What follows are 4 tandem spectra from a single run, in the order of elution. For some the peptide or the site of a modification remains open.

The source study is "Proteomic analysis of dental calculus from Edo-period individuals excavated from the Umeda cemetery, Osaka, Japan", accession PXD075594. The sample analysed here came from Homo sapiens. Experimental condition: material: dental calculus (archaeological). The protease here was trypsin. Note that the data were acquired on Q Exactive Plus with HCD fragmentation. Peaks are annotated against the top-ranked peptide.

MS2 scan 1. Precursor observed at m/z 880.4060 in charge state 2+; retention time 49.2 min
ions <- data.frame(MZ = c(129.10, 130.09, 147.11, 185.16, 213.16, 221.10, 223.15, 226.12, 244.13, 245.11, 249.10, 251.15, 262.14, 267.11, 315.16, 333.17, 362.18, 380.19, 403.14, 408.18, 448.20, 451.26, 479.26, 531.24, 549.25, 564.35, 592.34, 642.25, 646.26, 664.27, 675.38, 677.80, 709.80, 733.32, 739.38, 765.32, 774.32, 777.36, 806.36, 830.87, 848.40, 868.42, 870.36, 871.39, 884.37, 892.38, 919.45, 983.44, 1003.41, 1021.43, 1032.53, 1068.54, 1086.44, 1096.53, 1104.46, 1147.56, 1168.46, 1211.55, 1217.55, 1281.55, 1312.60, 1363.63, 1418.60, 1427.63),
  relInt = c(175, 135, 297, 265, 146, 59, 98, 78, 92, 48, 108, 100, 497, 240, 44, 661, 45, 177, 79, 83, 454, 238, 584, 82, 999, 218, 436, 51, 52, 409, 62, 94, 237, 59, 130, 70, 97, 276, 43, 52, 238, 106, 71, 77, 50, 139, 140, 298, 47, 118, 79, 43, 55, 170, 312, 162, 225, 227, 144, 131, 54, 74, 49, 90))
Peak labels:
147.11 → y1 +K
262.14 → y2 +D
333.17 → y3 +A
448.20 → y4 +N[Deamidated]
549.25 → y5 +T
664.27 → y6 +D
777.36 → y7 +L
892.38 → y8 +D
1021.43 → y9 +E
1168.46 → y10 +M[Oxidation]
1281.55 → y11 +I
1418.60 → y12 +H
709.80 → y12^2+
774.32 → y13^2+ +E
830.87 → y14^2+ +I
213.16 → b2 +VI
479.26 → b4 +EH
592.34 → b5 +I
739.38 → b6 +M[Oxidation]
868.42 → b7 +E
983.44 → b8 +D
1096.53 → b9 +L
1211.55 → b10 +D
1312.60 → b11 +T
1427.63 → b12 +N[Deamidated]
129.10 → y1-H2O
130.09 → y1-NH3
244.13 → y2-H2O
245.11 → y2-NH3
315.16 → y3-H2O
531.24 → y5-H2O
646.26 → y6-H2O
1003.41 → y9-H2O
1104.46 → y10-CH4SO
1217.55 → y11-CH4SO
677.80 → y12-CH4SO^2+
765.32 → y13-H2O^2+
675.38 → b6-CH4SO
919.45 → b8-CH4SO
1032.53 → b9-CH4SO
1147.56 → b10-CH4SO
1363.63 → b12-CH4SO
185.16 → a2
451.26 → a4
564.35 → a5
848.40 → precursor-CH4SO^2+
871.39 → precursor-H2O^2+
223.15 → internal HI-CO
249.10 → internal EH-H2O
251.15 → internal HI
267.11 → internal EH
362.18 → internal IEH-H2O
380.19 → internal IEH
403.14 → internal DTN[Deamidated]A
Peptide: VIEHIM[Oxidation]EDLDTN[Deamidated]ADK, 99%

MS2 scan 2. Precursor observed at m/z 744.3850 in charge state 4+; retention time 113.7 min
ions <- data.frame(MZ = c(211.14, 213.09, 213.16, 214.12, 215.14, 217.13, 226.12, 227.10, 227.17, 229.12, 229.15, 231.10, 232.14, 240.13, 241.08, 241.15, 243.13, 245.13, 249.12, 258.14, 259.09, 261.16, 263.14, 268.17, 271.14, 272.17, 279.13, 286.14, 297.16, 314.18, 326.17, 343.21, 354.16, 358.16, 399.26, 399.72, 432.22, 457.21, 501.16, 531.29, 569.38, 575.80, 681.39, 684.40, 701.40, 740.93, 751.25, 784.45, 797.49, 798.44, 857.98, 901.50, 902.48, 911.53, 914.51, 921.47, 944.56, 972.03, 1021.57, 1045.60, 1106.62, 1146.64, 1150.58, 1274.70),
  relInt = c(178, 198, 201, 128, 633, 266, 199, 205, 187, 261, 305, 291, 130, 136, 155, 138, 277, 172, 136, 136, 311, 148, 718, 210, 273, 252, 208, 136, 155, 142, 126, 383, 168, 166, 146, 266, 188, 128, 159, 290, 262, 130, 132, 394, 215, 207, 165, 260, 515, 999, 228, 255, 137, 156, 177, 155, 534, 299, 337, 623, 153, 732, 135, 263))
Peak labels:
232.14 → y2 +GR
432.22 → y4 +AE
531.29 → y5 +V
701.40 → y7 +GI
798.44 → y8 +P
399.72 → y8^2+
911.53 → y9 +L
740.93 → y14^2+
784.45 → y15^2+ +S
857.98 → y16^2+ +F
914.51 → y17^2+ +L
972.03 → y18^2+ +D
1021.57 → y19^2+ +V
681.39 → y19^3+
1106.62 → y21^2+ +GL
259.09 → b2 +EQ[Deamidated]
314.18 → y6-NH3^2+
241.08 → b2-H2O
354.16 → b3-H2O
231.10 → a2
268.17 → internal LPG
Peptide: EQ[Deamidated]LQDM[Oxidation]GLVDLFSPEKSKLPGIVAEGR isolated at M+1, 80%; alternatively EQ[Deamidated]LQ[Deamidated]DM[Oxidation]GLVDLFSPEKSKLPGIVAEGR, 10%
The extra dalton could be deamidation or an isotope peak.

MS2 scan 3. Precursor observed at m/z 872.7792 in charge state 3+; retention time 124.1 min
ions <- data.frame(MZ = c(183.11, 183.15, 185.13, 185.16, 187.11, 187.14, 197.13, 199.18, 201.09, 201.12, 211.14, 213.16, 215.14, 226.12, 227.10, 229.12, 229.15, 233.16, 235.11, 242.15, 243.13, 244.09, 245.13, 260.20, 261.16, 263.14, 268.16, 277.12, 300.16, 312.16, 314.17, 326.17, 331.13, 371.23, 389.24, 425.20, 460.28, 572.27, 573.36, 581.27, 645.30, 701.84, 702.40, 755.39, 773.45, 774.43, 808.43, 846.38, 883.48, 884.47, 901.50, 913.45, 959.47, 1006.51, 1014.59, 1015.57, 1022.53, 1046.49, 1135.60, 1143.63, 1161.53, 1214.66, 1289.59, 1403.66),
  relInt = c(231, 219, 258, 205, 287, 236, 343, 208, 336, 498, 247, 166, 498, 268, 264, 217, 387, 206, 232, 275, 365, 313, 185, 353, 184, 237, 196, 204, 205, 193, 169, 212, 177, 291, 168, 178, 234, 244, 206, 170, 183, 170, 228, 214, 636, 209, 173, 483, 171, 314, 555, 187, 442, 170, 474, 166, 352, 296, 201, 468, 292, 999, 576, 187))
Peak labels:
260.20 → y2 +LK
389.24 → y3 +E
460.28 → y4 +A
573.36 → y5 +I
702.40 → y6 +Q[Deamidated]
773.45 → y7 +A
901.50 → y8 +Q
1014.59 → y9 +L
1143.63 → y10 +E
1214.66 → y11 +A
371.23 → b3 +KLE
846.38 → b8
959.47 → b9 +L
1046.49 → b10 +S
1161.53 → b11 +D
581.27 → b11^2+
1289.59 → b12 +Q
645.30 → b12^2+
701.84 → b13^2+ +I
883.48 → y8-H2O
884.47 → y8-NH3
263.14 → b5-H2O^2+
572.27 → b11-H2O^2+
913.45 → b17-H2O^2+
183.11 → internal LS-H2O
185.13 → internal IA
201.09 → internal AE
201.12 → internal LS
215.14 → internal LE-CO
229.12 → internal DL
242.15 → internal QI
243.13 → internal LE
244.09 → internal DQ
300.16 → internal LEG
314.17 → internal IAE
331.13 → internal SDQ
Peptide: KLEGDSTDLSDQIAELQAQ[Deamidated]IAELK, 99%

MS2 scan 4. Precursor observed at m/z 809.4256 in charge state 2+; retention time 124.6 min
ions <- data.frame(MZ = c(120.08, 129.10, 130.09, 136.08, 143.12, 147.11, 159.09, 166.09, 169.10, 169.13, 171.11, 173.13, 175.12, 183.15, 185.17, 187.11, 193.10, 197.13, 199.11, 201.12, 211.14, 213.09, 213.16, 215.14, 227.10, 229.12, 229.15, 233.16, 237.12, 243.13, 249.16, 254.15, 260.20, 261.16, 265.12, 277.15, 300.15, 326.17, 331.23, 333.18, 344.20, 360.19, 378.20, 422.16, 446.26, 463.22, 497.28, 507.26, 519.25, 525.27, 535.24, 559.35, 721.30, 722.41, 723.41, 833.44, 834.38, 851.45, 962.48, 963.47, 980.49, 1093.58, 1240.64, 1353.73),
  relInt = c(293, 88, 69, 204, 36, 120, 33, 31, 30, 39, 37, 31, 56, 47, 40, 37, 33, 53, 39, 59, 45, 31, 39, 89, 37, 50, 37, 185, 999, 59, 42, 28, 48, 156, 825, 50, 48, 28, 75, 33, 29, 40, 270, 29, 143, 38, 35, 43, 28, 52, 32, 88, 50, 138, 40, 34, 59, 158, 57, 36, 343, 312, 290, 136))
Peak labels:
147.11 → y1 +K
260.20 → y2 +I
331.23 → y3 +A
446.26 → y4 +D
559.35 → y5 +L
722.41 → y6 +Y
851.45 → y7 +E
980.49 → y8 +Q[Deamidated]
1093.58 → y9 +L
1240.64 → y10 +F
1353.73 → y11 +L
265.12 → b2 +TY
378.20 → b3 +L
525.27 → b4 +F
129.10 → y1-H2O
130.09 → y1-NH3
833.44 → y7-H2O
962.48 → y8-H2O
963.47 → y8-NH3
360.19 → b3-H2O
507.26 → b4-H2O
237.12 → a2
497.28 → a4
201.12 → internal LD-CO
215.14 → internal LQ[Deamidated]-CO
229.12 → internal LD
233.16 → internal LF-CO
243.13 → internal LQ[Deamidated]
249.16 → internal YL-CO
261.16 → internal LF
277.15 → internal YL
300.15 → internal LDA
422.16 → internal Q[Deamidated]EY
463.22 → internal YLDA
519.25 → internal FLQ[Deamidated]E
120.08 → immonium F
136.08 → immonium Y
Peptide: TYLFLQ[Deamidated]EYLDAIK, 99%